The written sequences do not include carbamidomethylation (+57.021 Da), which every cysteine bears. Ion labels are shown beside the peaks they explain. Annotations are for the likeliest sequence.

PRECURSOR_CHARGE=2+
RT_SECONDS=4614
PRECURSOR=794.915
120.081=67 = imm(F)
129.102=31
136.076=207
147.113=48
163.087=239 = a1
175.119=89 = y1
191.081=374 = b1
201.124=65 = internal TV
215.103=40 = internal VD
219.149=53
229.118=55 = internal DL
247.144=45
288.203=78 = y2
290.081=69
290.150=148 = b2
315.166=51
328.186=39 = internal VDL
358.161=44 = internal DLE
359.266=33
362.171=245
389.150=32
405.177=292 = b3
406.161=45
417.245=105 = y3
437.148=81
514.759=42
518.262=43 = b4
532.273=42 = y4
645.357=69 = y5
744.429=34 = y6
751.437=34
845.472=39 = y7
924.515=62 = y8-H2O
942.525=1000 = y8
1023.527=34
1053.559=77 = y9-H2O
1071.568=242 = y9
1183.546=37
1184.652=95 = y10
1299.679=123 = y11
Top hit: [+43.0058]-FVDLEPTVIDEIR
Probability correct: 0.99
Calculated monoisotopic mass: 1587.8144 Da; Bonds covered: 12 of 12; Taxon: Homo sapiens; Neutral mass: 1587.815 Da; Order not fixed by the main ion series: none

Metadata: This sample is of Homo sapiens origin. How were the ions fragmented? By HCD.